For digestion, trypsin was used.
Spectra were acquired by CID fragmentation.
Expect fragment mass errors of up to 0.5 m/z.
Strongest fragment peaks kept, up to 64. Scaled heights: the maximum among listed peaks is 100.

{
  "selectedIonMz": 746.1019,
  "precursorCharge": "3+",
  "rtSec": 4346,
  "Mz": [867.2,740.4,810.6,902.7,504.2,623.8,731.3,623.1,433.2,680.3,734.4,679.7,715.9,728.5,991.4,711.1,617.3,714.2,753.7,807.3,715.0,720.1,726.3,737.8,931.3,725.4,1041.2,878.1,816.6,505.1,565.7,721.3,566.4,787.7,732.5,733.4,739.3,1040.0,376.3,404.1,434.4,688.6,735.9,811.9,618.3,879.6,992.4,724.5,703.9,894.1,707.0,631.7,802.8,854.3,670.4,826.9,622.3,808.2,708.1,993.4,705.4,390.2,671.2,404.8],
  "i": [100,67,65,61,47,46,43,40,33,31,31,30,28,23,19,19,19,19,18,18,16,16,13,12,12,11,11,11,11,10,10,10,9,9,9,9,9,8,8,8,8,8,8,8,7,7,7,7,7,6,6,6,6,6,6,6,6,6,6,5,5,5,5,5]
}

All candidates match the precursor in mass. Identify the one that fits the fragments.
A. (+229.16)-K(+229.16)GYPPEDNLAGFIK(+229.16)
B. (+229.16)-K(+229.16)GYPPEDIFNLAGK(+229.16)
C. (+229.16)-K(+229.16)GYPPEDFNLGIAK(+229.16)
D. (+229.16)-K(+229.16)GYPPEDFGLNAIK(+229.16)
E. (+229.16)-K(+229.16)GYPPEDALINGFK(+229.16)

Final answer: B, (+229.16)-K(+229.16)GYPPEDIFNLAGK(+229.16). b and y ions matched in the spectrum: 10 for A, 18 for B, 12 for C, 11 for D and 9 for E.

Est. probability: 0.99
Marked peaks: 433.2 -> y2; 434.4 -> y2 isotope; 504.2 -> y3; 505.1 -> y3 isotope; 565.7 -> b6++; 617.3 -> y4; 623.8 -> b7++; 680.3 -> b8++; 715.9 -> y11++; 731.3 -> y5; 732.5 -> y5 isotope; 753.7 -> b9++; 787.7 -> y12-H2O++; 807.3 -> b3; 808.2 -> b3 isotope; 810.6 -> b10++; 867.2 -> b11++; 902.7 -> b12++; 931.3 -> b13++; 991.4 -> y7; 992.4 -> y7 isotope